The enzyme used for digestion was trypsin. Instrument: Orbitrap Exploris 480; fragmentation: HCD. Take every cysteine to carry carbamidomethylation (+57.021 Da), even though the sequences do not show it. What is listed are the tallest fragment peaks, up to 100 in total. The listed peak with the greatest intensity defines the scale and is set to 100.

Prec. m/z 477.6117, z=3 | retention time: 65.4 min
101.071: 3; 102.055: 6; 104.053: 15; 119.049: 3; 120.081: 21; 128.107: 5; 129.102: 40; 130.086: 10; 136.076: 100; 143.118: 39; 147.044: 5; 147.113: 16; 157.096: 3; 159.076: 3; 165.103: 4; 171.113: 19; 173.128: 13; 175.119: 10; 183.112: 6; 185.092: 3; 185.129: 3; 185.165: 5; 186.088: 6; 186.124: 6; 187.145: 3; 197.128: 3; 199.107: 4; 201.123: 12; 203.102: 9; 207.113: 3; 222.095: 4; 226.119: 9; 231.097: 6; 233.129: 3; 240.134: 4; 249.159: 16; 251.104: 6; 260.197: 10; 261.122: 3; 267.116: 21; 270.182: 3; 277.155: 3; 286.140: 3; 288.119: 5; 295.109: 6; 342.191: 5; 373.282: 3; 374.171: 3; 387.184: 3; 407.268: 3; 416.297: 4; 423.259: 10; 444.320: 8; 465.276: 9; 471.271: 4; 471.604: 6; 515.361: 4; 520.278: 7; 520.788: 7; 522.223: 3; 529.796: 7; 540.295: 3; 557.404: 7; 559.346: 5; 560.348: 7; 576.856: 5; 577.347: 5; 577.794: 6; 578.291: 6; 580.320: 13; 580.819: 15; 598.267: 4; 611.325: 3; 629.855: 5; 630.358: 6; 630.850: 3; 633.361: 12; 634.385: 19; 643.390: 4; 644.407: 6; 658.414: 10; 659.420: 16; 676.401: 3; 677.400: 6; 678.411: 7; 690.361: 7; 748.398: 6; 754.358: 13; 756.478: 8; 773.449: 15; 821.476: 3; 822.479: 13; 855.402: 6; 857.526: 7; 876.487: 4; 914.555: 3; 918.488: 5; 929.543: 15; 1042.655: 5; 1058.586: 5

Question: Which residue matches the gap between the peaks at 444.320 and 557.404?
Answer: Gap of 113.084 observed, consistent with residue mass 113.084 for leucine or isoleucine (L/I).

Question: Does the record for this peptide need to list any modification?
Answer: No.

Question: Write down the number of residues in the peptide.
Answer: Residues: 12.

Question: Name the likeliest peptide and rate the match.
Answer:
1) YPQKEEVIALLK 99%

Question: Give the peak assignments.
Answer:
Imm-Y 136.076
y1-H2O 129.102
y11++ 634.385
y1 147.113
y1-NH3 130.086
y11+++ 423.259
y2 260.197
y4 444.320
y5 557.404
p-H2O+++ 471.604
Imm-E 102.055
y10-NH3++ 577.347
y9 1042.655
y10-H2O++ 576.856
y8 914.555
y3 373.282
a2 233.129
y3++ 187.145
Imm-Q 101.071
b2 261.122